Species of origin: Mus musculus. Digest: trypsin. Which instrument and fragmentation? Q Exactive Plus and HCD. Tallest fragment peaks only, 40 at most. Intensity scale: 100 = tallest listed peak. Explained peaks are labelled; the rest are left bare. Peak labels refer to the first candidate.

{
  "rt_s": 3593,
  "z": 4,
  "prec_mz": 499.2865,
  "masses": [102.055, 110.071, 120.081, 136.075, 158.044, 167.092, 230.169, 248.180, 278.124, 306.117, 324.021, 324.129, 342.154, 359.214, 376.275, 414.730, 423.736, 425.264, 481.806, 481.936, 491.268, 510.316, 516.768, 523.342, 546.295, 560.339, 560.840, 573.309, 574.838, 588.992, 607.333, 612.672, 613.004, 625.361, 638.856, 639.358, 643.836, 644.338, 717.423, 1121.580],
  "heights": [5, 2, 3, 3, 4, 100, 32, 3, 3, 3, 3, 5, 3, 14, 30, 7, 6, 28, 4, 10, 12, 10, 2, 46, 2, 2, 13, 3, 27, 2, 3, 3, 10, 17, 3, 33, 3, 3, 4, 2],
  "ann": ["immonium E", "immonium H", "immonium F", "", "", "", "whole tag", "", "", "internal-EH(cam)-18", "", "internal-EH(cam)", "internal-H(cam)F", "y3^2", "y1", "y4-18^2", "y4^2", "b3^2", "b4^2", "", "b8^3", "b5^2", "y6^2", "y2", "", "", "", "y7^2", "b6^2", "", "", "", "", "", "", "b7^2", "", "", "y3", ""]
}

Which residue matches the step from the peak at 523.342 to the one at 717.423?
Spacing 194.081 -> histidine (H) with carbamidomethylation, residue mass 194.080.

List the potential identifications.
- (tmt)-FK(tmt)DLGEEH(cam)FK(tmt), fairly high

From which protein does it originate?
Albumin (ALB, P02769, Bos taurus), residues 35 to 44.